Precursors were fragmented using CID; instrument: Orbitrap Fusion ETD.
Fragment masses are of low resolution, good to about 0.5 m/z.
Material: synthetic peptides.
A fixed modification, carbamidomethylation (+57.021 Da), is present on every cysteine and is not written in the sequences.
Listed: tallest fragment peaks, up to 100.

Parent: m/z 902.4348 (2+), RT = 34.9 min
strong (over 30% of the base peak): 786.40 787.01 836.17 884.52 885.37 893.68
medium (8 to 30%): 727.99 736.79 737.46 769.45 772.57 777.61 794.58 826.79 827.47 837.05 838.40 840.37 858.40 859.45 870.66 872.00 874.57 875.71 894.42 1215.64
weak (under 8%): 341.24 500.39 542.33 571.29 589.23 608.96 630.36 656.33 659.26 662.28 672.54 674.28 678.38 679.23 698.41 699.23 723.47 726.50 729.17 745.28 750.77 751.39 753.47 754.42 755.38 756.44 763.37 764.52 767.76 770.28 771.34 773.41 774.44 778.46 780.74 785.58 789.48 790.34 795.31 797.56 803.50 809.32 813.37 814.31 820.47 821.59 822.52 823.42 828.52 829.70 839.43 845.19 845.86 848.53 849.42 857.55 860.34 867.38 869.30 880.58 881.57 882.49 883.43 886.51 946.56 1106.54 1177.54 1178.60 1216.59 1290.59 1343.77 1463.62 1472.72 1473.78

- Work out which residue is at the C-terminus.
  Residue: aspartate (D).

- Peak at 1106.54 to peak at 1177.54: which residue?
  The spacing of 71.00 matches alanine (A), whose residue mass is 71.04.

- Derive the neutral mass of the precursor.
  Computed: 1802.855 Da. Method: (m/z − 1.00728) × 2.

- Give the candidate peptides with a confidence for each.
  DTPLSLACSGGRQEVVD
Conf.: secure, 99%

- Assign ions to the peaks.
  * 836.17 = b16++ or y16-H2O++
* 786.40 = b15++
* 893.68 = precursor-H2O++
* 858.40 = b8
* 794.58 = y15++
* 736.79 = b14++ or y14-H2O++
* 1215.64 = b12
* 840.37 = b8-H2O
* 946.56 = y9
* 1106.54 = y10
* 571.29 = y5-H2O
* 698.41 = b7
* 1177.54 = y11
* 1178.60 = y11 13C
* 745.28 = y6
* 1343.77 = b13
* 1216.59 = b12 13C
* 1290.59 = y12

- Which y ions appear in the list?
  y6, y9, y10, y11, y12 and y15.